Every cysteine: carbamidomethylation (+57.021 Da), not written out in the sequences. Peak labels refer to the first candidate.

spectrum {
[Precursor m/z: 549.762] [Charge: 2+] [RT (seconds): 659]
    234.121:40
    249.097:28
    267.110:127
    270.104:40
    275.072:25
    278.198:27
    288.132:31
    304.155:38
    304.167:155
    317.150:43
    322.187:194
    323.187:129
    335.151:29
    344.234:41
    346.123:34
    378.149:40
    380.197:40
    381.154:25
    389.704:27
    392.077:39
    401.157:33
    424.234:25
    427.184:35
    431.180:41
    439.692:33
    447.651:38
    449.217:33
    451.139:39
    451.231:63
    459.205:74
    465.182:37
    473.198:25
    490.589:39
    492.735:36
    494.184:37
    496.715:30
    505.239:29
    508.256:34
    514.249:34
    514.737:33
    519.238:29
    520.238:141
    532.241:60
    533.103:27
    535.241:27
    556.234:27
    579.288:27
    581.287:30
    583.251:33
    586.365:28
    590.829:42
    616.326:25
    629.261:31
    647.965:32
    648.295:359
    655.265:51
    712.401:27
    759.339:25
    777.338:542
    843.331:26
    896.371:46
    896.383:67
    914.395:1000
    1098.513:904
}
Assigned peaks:
y2: 304.167
y4: 520.238
y6: 648.295
y7: 777.338
y8: 914.395
y9^2: 514.249
b3: 322.187
b4: 451.231
b5: 508.256
b6: 579.288
y7-H2O: 759.339
y8-H2O: 896.383
y9-H2O^2: 505.239
precursor: 1098.513
internal HE-H2O: 249.097
internal HE: 267.110
internal SEE: 346.123
internal IHE: 380.197
Shortlist:
1. AIHEGASEER (0.99)
PTMs: none
Elemental formula: C44H71N15O18
Calculated monoisotopic mass: 1097.5102 Da
Intensity explained: 69%
Cleavages seen: 7 of 9
Protein: DUF1178 domain-containing protein (CCNA_00870, A0A0H3C6Q1)
Neutral mass: 1097.509 Da
Order taken from the database: S7-E8, E9-R10

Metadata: The sample is from Caulobacter vibrioides NA1000. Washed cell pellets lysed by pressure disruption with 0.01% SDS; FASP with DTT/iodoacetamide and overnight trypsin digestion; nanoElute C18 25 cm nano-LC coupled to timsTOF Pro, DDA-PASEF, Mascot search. Protein digestion was performed with trypsin. Run on timsTOF Pro.